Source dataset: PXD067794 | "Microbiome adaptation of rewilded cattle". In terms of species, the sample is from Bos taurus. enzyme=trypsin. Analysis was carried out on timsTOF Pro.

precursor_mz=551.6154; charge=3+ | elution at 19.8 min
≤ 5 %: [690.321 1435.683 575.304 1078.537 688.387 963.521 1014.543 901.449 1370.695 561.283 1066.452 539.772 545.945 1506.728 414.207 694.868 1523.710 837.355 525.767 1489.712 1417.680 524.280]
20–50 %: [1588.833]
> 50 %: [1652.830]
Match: RQEFEM(ox)KIEVEAK
Reliability: almost certain, 99%
Monoisotopic mass: 1651.8240 Da | Explained intensity: 80% | Order not shown by the fragments: R1-E3, E9-E11
Fragment assignments: [(575.304, "y5"), (688.387, "y6"), (963.521, "y8"), (414.207, "b3"), (561.283, "b4"), (690.321, "b5"), (837.355, "b6"), (1078.537, "b8"), (539.772, "b8 2+"), (1435.683, "b11"), (1506.728, "b12"), (901.449, "b7-CH4SO"), (1014.543, "b8-CH4SO"), (1417.680, "b11-H2O"), (1489.712, "b12-NH3"), (545.945, "parent-NH3 3+"), (1652.830, "parent")]